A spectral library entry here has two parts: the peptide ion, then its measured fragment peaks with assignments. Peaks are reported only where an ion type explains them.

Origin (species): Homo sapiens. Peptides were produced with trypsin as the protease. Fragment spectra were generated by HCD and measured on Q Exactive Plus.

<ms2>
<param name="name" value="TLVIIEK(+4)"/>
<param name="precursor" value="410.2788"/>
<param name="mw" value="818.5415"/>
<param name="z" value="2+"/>
<mz_array>86.097 102.055 133.128 134.112 151.138 185.165 187.144 197.129 199.181 213.160 215.139 227.176 243.133 262.169 280.181 314.208 326.245 393.265 455.286 506.350 605.418 718.500</mz_array>
<intensity_array>29 1 6 2 9 9 100 3 4 16 24 3 4 10 17 3 5 18 2 14 31 4</intensity_array>
<ann>"L/I immonium" "E immonium" "y1-H2O" "y1-NH3" "y1" "int LV-CO" "a2" "b2-H2O" "int II-CO" "int LV" "b2" "int II" "int IE" "y2-H2O" "y2" "b3" "int LVI" "y3" "int VIIE" "y4" "y5" "y6"</ann>
</ms2>
ID confidence: secure

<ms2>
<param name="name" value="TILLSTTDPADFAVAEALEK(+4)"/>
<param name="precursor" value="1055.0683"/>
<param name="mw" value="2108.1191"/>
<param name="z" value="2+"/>
<mz_array>169.098 187.144 189.087 199.181 201.124 215.139 227.176 262.171 272.125 280.181 284.124 310.213 314.208 328.224 385.210 393.264 405.162 413.314 415.257 441.308 464.302 502.227 510.329 593.347 601.295 632.839 664.381 763.452 834.490 981.559 1167.622 1264.674 1379.707 1480.746 1581.797 1668.832</mz_array>
<intensity_array>6 61 4 15 8 100 16 4 6 4 6 9 6 85 9 6 6 5 7 11 13 8 4 11 8 7 25 12 10 14 6 83 22 20 15 29</intensity_array>
<ann>"int PA" "a2" "int ST" "int IL-CO" "int LS" "b2" "int IL" "y2-H2O" "int AEA" "y2" "int DPA" "b3-H2O" "int LLS" "b3" "int AEAL" "y3" "int STTD" "a4" "int LLST" "b4" "y4" "int PADFA" "b5-H2O" "y5" "int PADFAV" "y12 2+" "y6" "y7" "y8" "y9" "y11" "y12" "y13" "y14" "y15" "y16"</ann>
</ms2>
ID confidence: secure

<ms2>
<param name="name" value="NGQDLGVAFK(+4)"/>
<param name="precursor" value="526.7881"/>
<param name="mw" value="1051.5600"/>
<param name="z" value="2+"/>
<mz_array>120.081 129.102 133.128 134.111 144.077 151.138 155.045 157.097 172.072 186.088 228.134 244.093 280.196 283.104 286.141 298.207 300.130 369.244 385.209 398.130 415.159 432.249 468.313 638.419 753.446 864.476 881.503 921.502 938.525</mz_array>
<intensity_array>23 8 30 23 35 55 10 5 65 15 19 6 7 36 13 62 22 81 8 16 8 17 18 59 100 18 14 7 21</intensity_array>
<ann>"F immonium" "int GV-CO" "y1-H2O" "y1-NH3" "a2" "y1" "b2-NH3" "int GV" "b2" "int GQ" "int GVA" "int QD" "y2-H2O" "b3-NH3" "int DLG" "y2" "b3" "y3" "int DLGV" "b4-NH3" "b4" "y8-H2O 2+" "y4" "y6" "y7" "y8-NH3" "y8" "y9-NH3" "y9"</ann>
</ms2>
ID confidence: secure

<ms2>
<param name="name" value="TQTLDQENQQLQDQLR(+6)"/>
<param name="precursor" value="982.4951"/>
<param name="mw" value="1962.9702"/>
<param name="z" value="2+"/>
<mz_array>181.139 230.114 244.093 294.223 313.151 331.161 422.283 426.236 537.310 541.262 559.274 665.369 778.453 906.512 1017.542 1034.570 1131.588 1148.614 1260.632 1277.657 1388.692 1405.712 1503.712 1520.741 1734.884</mz_array>
<intensity_array>36 100 10 18 45 52 42 24 54 11 13 69 61 44 10 33 13 75 12 66 27 58 16 93 47</intensity_array>
<ann>"y1" "b2" "int DQ" "y2" "b3-H2O" "b3" "y3" "b4-H2O" "y4" "b5-H2O" "b5" "y5" "y6" "y7" "y8-NH3" "y8" "y9-NH3" "y9" "y10-NH3" "y10" "y11-NH3" "y11" "y12-NH3" "y12" "y14"</ann>
</ms2>
ID confidence: secure